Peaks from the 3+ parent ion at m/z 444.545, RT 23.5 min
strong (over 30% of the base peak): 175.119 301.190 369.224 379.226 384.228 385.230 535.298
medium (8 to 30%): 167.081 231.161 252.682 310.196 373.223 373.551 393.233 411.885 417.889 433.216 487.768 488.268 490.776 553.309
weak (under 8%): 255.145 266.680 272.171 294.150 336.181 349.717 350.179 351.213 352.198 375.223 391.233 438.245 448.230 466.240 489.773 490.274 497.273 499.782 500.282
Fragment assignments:
| m/z | ion |
|---|---|
| 175.12 | y1+ +R |
| 272.17 | y2+ +P |
| 369.22 | y3+ +P |
| 231.16 | b1++ +[+304.2071]-R |
| 266.68 | b2++ +A |
| 350.18 | b3++ +S[+79.9663] |
| 255.15 | y2-NH3+ |
| 351.21 | y3-H2O+ |
| 352.20 | y3-NH3+ |
| 438.25 | y4-H3PO4+ |
| 535.30 | y5-H3PO4+ |
| 301.19 | b3-H3PO4++ |
| 349.72 | b4-H3PO4++ |
| 433.22 | b5-H3PO4++ |
| 411.89 | p-H3PO4+++ |
Suggested sequence: [+304.2071]-RAS[+79.9663]PS[+79.9663]PPR
Estimated confidence: 99%
Other possibilities: none close
Mods: a TMTpro tag on the N-terminus, phosphorylation on S3 and phosphorylation on S5
Elemental formula: C44[13C]7H89N15[15N]2O20P2
Calculated monoisotopic mass: 1330.6121 Da
Bond coverage: 6 of 7
From protein: Zinc finger protein 318 (ZNF318, Q5VUA4)
Residues: 67-74
Measured neutral mass: 1330.613 Da

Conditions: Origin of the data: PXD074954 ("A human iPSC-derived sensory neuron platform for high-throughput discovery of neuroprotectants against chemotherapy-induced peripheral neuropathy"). Sample source (organism): Homo sapiens. Sample details: run type: fraction series; extract: Fe-NTA phosphopeptide enrichment; fraction: 7. Protein cleavage by trypsin. Setup: Orbitrap Ascend, HCD.